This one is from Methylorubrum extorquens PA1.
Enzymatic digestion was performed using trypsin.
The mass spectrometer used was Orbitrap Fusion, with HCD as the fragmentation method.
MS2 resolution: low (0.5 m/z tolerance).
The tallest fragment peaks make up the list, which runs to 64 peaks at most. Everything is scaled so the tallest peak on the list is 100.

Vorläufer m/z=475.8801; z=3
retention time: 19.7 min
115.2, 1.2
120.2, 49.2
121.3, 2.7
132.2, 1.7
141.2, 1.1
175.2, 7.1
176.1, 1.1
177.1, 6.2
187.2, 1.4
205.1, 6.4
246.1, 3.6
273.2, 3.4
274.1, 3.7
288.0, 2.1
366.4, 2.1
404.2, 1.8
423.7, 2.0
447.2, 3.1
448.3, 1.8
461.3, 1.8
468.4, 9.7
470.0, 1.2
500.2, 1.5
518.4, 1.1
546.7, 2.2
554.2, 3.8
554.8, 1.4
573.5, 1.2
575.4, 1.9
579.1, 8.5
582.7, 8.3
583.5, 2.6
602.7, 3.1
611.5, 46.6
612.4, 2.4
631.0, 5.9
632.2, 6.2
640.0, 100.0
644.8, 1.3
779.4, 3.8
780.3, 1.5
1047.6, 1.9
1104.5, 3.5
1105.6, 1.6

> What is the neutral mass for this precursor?
1424.618 Da, the result of (m/z minus 1.00728) times 3.

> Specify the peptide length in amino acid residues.
A total of 16 residues.

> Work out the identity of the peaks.
| m/z | ion |
|---|---|
| 120.2 | Imm-F |
| 175.2 | y1 |
| 177.1 | a2 |
| 205.1 | b2 |
| 246.1 | b6++ |
| 273.2 | y2-NH3 |
| 468.4 | y10++ |
| 554.2 | y12++ |
| 582.7 | y13++ |
| 611.5 | y14++ |
| 632.2 | y8 |
| 640.0 | y15++ |
| 779.4 | y9 |
| 780.3 | y9 isotope |

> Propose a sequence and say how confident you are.
FGGGGDRFGGGGGGDR (very strong, 99%)

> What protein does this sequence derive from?
Putative transcriptional regulator, cold shock protein (TK0001_2794, A0A1P8QSU0), residues 160 to 175.

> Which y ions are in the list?
y1, y8, y9, y10, y12, y13, y14 and y15.

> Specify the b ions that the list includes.
b2 and b6.